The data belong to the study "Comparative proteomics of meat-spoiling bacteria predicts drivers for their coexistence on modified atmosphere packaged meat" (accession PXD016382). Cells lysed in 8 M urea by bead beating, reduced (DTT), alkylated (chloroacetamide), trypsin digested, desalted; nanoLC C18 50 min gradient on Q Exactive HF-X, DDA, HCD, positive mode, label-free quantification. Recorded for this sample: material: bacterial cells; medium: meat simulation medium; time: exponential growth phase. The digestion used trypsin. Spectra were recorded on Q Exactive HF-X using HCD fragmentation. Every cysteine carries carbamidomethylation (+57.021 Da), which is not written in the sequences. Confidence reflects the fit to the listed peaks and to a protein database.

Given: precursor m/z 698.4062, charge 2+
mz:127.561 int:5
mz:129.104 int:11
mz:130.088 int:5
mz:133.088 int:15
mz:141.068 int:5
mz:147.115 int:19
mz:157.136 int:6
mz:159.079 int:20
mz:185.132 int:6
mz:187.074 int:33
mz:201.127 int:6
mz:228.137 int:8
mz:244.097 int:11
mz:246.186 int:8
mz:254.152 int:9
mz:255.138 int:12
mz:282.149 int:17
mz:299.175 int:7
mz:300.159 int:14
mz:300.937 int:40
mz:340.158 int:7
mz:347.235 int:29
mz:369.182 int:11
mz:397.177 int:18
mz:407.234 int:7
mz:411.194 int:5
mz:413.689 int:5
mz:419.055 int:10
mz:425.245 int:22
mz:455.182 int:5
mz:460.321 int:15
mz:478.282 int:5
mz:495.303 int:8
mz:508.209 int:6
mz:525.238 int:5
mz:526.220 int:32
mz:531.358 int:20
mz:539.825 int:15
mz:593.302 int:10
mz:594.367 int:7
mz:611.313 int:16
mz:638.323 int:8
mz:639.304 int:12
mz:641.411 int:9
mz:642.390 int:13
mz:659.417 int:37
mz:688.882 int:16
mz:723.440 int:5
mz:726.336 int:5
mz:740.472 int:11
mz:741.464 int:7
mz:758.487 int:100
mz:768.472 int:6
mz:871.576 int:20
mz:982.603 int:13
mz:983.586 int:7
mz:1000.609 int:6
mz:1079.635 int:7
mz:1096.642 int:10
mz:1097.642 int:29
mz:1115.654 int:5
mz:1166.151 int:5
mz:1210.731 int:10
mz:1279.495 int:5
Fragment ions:
y1-H2O+	129.104
y1-NH3+	130.088
y1+	147.115
internal-AL-CO	157.136
a2+	159.079
internal-AL	185.132
b2+	187.074
internal-TV	201.127
internal-LN	228.137
y2+	246.186
b3-H2O+	282.149
internal-ALN	299.175
b3+	300.159
y3+	347.235
b4-NH3+	397.177
y4+	460.321
b5-NH3+	508.209
b5+	525.238
y5+	531.358
y10-H2O++	539.825
b6+	638.323
y6-H2O+	641.411
y6-NH3+	642.390
y6+	659.417
y7-H2O+	740.472
y7-NH3+	741.464
y7+	758.487
y8+	871.576
y9+	982.603
y10-NH3+	1079.635
y10+	1096.642
Proposed peptides:
#1 DALNE[Dehydrated]IVQALTVK (confidence 90%)
PTMs: dehydration on E5
Calculated monoisotopic mass: 1394.7769 Da
Precursor error: +15.0 ppm
Matched intensity: 58%